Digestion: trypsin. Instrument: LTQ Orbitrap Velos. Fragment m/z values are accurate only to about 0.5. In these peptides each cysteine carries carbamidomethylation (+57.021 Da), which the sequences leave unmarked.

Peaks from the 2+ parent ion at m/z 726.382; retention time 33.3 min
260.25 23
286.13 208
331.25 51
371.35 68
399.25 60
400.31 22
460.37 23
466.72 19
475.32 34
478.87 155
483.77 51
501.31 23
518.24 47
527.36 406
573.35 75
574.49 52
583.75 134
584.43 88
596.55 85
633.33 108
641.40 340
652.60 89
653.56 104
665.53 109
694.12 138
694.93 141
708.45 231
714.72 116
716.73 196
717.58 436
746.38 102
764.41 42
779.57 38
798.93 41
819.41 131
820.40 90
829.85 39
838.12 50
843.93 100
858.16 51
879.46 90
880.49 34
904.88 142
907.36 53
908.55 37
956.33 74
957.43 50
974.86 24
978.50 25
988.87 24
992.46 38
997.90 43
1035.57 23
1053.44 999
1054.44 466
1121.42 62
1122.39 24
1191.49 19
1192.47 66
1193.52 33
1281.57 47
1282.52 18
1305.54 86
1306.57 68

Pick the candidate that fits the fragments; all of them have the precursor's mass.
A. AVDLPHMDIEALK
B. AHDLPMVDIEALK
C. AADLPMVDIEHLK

Answer: A (AVDLPHMDIEALK). Compare the matched b and y ions: 23 for A, 13 for B and 6 for C.

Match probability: 99%
Ion assignments: y2 (260.25), y3 (331.25), y4 (460.37), y5 (573.35), y7 (819.41), y8++ (478.87), y9 (1053.44), y9++ (527.36), y10++ (583.75), y11 (1281.57), y11++ (641.40), b3 (286.13), b4 (399.25), b6 (633.33), b7 (764.41), b8 (879.46), b9 (992.46), b10 (1121.42), b11 (1192.47), b12 (1305.54), b12++ (653.56), y9-H2O (1035.57), b7-H2O (746.38), a4 (371.35), prec-H2O++ (717.58), b4 isotope (400.31), y7 isotope (820.40), b8 isotope (880.49), y9 isotope (1054.44), b10 isotope (1122.39), b11 isotope (1193.52), y11 isotope (1282.52), b12 isotope (1306.57)